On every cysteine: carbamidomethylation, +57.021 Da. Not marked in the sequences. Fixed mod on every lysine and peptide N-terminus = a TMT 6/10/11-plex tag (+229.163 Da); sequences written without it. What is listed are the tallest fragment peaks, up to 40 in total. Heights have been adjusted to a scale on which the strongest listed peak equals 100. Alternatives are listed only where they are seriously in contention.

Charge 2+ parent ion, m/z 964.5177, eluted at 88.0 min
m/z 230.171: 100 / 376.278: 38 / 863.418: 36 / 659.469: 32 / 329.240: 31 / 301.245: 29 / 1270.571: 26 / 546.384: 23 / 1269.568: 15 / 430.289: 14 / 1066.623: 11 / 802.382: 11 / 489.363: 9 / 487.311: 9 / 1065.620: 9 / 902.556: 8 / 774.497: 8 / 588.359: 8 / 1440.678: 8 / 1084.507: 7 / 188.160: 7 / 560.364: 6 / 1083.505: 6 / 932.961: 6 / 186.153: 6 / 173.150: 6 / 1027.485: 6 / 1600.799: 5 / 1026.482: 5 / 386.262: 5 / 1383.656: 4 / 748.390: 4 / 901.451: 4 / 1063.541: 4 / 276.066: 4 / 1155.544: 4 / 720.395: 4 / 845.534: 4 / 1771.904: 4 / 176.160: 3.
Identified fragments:
y1: 376.278
y2: 489.363
y3: 546.384
y4: 659.469
y5: 774.497
y6: 845.534
y7: 902.556
y8: 1065.620
b1: 329.240
b2: 430.289
b3: 487.311
b4: 588.359
b5: 748.390
b6: 863.418
b7: 1026.482
b8: 1083.505
b10: 1269.568
a1: 301.245
a4: 560.364
a5: 720.395
internal-CD: 276.066
tag ion: 230.171
b7+i: 1027.485
y8+i: 1066.623
b8+i: 1084.507
Best candidate: VTGTCDYGADLGIK [0.99]
Mods: only the fixed ones
Elemental formula: C78[13C]8H140N18[15N]2O27S
Theoretical neutral mass: 1927.0127 Da
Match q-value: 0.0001
Protein's organism: Desulfitobacterium hafniense

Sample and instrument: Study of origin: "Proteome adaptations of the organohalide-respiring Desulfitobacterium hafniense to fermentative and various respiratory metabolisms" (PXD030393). Sample source (organism): Desulfitobacterium hafniense DCB-2. Sample details: strain: DCB-2; material: cells; extract: OFF-Gel peptide fraction; fraction: 01. The proteins were cleaved with trypsin. The fragmentation method was HCD, and the measurements were made on Orbitrap Fusion Lumos.